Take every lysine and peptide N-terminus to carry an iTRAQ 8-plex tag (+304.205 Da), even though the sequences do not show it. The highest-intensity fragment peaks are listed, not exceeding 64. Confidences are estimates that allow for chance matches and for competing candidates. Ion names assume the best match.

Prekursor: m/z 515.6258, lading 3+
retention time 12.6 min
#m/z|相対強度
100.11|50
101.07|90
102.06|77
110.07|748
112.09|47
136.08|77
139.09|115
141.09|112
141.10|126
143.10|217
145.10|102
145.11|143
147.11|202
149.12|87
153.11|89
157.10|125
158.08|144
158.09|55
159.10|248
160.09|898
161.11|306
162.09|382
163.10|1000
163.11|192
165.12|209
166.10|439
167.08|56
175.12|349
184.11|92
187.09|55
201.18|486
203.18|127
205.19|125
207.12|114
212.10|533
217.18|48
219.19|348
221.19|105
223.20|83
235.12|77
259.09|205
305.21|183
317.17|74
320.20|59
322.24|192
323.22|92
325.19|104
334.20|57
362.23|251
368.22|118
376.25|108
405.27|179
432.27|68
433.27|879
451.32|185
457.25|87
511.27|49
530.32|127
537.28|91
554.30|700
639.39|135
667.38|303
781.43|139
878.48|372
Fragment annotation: 175.12 -> y1+ | 457.25 -> y4+ | 554.30 -> y5+ | 781.43 -> y7+ | 362.23 -> b1+ | 433.27 -> b2+ | 530.32 -> b3+ | 667.38 -> b4+ | 334.20 -> b4++ | 878.48 -> b6+ | 158.09 -> y1-NH3+ | 537.28 -> y5-NH3+ | 325.19 -> b4-H2O++ | 405.27 -> a2+ | 639.39 -> a4+ | 101.07 -> Imm-Q | 110.07 -> Imm-H | 112.09 -> Imm-R-NH3
Peptide matches:
1. GAPHPNLPGPQR (0.99)
PTMs: only the fixed ones
Formula: C61[13C]7H109N22[15N]O18
Theoretical neutral mass: 1543.8526 Da
Precursor mass error: +1.9 ppm
Intensity explained: 35%
Bond coverage: 9 of 11
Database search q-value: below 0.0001
Residues the ladder does not order: G9-Q11

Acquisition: Sample species: Acanthochromis polyacanthus. Sample conditions: material: whole brain; time: juvenile, 5 weeks old; extract: protein, tryptic peptides, SCX fractionated; mixed channels: control and elevated CO2 (short-term, long-term, inter-generational) for sensitive and tolerant parental phenotypes. The digest was prepared with trypsin. Analysis was carried out on Q Exactive HF.